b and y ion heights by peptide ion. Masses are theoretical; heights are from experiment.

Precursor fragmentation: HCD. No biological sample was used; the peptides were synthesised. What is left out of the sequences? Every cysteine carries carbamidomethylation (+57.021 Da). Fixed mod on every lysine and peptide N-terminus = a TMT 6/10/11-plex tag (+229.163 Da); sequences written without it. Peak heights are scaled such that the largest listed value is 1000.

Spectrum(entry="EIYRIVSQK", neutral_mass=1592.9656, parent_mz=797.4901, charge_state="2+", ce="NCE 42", ions=[(359.213, 1000, "b1"), (472.297, 610, "b2"), (376.276, 450, "y1"), (591.366, 430, "y3"), (635.360, 270, "b3"), (690.435, 230, "y4"), (791.461, 230, "b4"), (803.519, 190, "y5"), (504.334, 140, "y2"), (618.387, 130, "y8++"), (1218.704, 100, "b8"), (1090.646, 70, "b7"), (1235.767, 60, "y8"), (396.234, 40, "b4++"), (480.314, 40, "y6++"), (561.845, 40, "y7++"), (904.545, 40, "b5"), (959.620, 40, "y6"), (1003.614, 40, "b6"), (502.311, 20, "b6++"), (609.856, 20, "b8++"), (1122.683, 20, "y7")])

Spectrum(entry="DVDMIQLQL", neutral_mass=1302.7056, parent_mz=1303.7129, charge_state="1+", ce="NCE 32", ions=[(559.292, 1000, "b3"), (690.333, 790, "b4"), (803.417, 520, "b5"), (931.476, 470, "b6"), (345.197, 240, "b1"), (444.266, 150, "b2"), (1044.560, 130, "b7"), (260.160, 30, "y2"), (1172.618, 30, "b8"), (373.245, 10, "y3")])

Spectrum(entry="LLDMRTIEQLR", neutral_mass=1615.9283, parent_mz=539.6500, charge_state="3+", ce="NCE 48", ions=[(571.365, 1000, "b3"), (175.119, 850, "y1"), (343.254, 650, "b1"), (523.792, 500, "y8++"), (456.338, 300, "b2"), (759.436, 300, "y6"), (545.304, 280, "y4"), (416.262, 230, "y3"), (658.388, 190, "y5"), (288.203, 100, "y2"), (601.344, 100, "b8++"), (458.272, 80, "y7++"), (429.757, 60, "b5++"), (480.281, 50, "b6++"), (536.823, 40, "b7++"), (702.406, 40, "b4"), (665.374, 20, "b9++"), (581.306, 10, "y9++")])

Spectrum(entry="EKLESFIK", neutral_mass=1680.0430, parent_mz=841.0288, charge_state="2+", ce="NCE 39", ions=[(376.276, 1000, "y1"), (716.471, 500, "b2"), (958.597, 430, "b4"), (723.460, 400, "y4"), (489.360, 280, "y2"), (661.926, 270, "y7++"), (1192.698, 260, "b6"), (829.555, 240, "b3"), (359.213, 230, "b1"), (1045.629, 210, "b5"), (636.428, 200, "y3"), (852.503, 200, "y5"), (596.853, 180, "b6++"), (965.587, 150, "y6"), (1305.782, 150, "b7"), (523.318, 110, "b5++"), (479.802, 80, "b4++"), (1322.845, 70, "y7"), (653.395, 60, "b7++")])

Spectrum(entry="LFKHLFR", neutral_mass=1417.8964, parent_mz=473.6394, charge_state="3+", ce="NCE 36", ions=[(492.823, 1000, "b4++"), (175.119, 800, "y1"), (424.294, 410, "b3++"), (549.365, 410, "b5++"), (622.900, 320, "b6++"), (538.832, 180, "y6++"), (343.254, 170, "b1"), (572.330, 110, "y4"), (322.187, 80, "y2"), (435.271, 70, "y3"), (465.298, 70, "y5++"), (490.323, 70, "b2"), (1076.657, 20, "y6")])

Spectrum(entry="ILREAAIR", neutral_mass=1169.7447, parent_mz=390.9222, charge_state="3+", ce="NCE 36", ions=[(175.119, 1000, "y1"), (343.254, 730, "b1"), (430.277, 530, "y4"), (442.282, 490, "b6++"), (559.320, 420, "y5"), (359.240, 390, "y3"), (456.338, 330, "b2"), (406.763, 300, "b5++"), (371.245, 240, "b4++"), (414.756, 220, "y7++"), (306.723, 200, "b3++"), (288.203, 170, "y2"), (498.824, 140, "b7++"), (883.556, 70, "b6"), (358.214, 50, "y6++"), (180.124, 10, "y3++")])

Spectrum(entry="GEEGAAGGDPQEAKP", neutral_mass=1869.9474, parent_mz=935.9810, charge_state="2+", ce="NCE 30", ions=[(878.449, 1000, "b14++"), (973.442, 709, "b9"), (898.520, 613, "y6"), (473.328, 97, "y2"), (545.277, 97, "b3"), (744.373, 97, "b6"), (544.366, 65, "y3"), (1327.596, 65, "b12"), (416.234, 32, "b2"), (858.415, 32, "b8"), (1127.589, 32, "y9"), (1198.627, 32, "y10")])

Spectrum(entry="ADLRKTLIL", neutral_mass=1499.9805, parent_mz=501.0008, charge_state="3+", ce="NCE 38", ions=[(543.384, 1000, "y7++"), (416.234, 810, "b2"), (486.842, 210, "y6++"), (301.207, 40, "b1"), (245.186, 20, "y2"), (529.318, 20, "b3"), (132.102, 10, "y1"), (628.908, 10, "b7++"), (816.576, 10, "y5")])

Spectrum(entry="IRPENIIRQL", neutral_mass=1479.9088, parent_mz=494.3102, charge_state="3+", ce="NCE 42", ions=[(476.793, 1000, "b6++"), (420.250, 925, "b5++"), (529.346, 925, "y4"), (416.262, 672, "y3"), (343.254, 537, "b1"), (982.568, 507, "y8"), (756.473, 492, "y6"), (533.335, 448, "b7++"), (132.102, 388, "y1"), (250.181, 388, "b2++"), (642.430, 299, "y5"), (611.385, 239, "b8++"), (363.229, 194, "b4++"), (952.578, 179, "b6"), (839.494, 164, "b5"), (499.355, 149, "b2")])

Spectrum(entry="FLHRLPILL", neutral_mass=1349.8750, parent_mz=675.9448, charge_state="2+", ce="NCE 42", ions=[(377.239, 1000, "b1"), (392.245, 950, "b4++"), (490.323, 900, "b2"), (627.382, 550, "b3"), (497.313, 500, "b6++"), (553.855, 375, "b7++"), (861.567, 325, "y7"), (448.787, 225, "b5++"), (974.651, 225, "y8"), (245.186, 200, "y2"), (724.508, 150, "y6"), (455.323, 125, "y4"), (610.397, 125, "b8++"), (132.102, 75, "y1"), (783.483, 75, "b4")])

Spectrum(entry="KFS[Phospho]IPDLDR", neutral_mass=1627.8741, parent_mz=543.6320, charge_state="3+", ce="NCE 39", ions=[(175.119, 1000, "y1"), (403.230, 670, "y3"), (615.310, 290, "y5"), (294.218, 170, "b1++"), (367.752, 140, "b2++"), (728.394, 90, "y6"), (518.257, 60, "y4"), (613.833, 50, "b6++"), (290.146, 30, "y2"), (308.158, 30, "y5++"), (587.428, 30, "b1"), (451.251, 20, "b3++"), (734.497, 20, "b2")])

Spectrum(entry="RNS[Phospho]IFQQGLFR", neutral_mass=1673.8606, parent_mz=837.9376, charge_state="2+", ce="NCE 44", ions=[(175.119, 1000, "y1"), (386.271, 410, "b1"), (620.352, 150, "y5"), (322.187, 140, "y2"), (492.293, 140, "y4"), (895.478, 140, "y7"), (500.314, 130, "b2"), (1008.562, 130, "y8"), (748.410, 70, "y6")])

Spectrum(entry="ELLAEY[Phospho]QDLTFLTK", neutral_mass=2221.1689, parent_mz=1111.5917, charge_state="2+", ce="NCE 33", ions=[(376.276, 1000, "y1"), (585.381, 980, "b3"), (472.297, 810, "b2"), (359.213, 660, "b1"), (656.418, 610, "b4"), (477.323, 590, "y2"), (951.608, 520, "y6"), (785.461, 430, "b5"), (737.476, 420, "y4"), (590.407, 410, "y3"), (1271.576, 410, "b8"), (838.524, 310, "y5"), (1637.802, 300, "y11"), (1066.635, 270, "y7"), (1194.693, 220, "y8"), (1028.490, 180, "b6"), (1384.660, 160, "b9"), (1750.887, 120, "y12"), (1745.860, 110, "b12")])

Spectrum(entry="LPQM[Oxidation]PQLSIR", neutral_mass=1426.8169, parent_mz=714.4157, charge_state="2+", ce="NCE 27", ions=[(343.254, 1000, "b1"), (1085.577, 190, "y9"), (543.292, 180, "y9++"), (715.401, 150, "b4"), (175.119, 100, "y1"), (713.430, 60, "y6"), (375.235, 20, "y3"), (568.366, 20, "b3"), (288.203, 10, "y2")])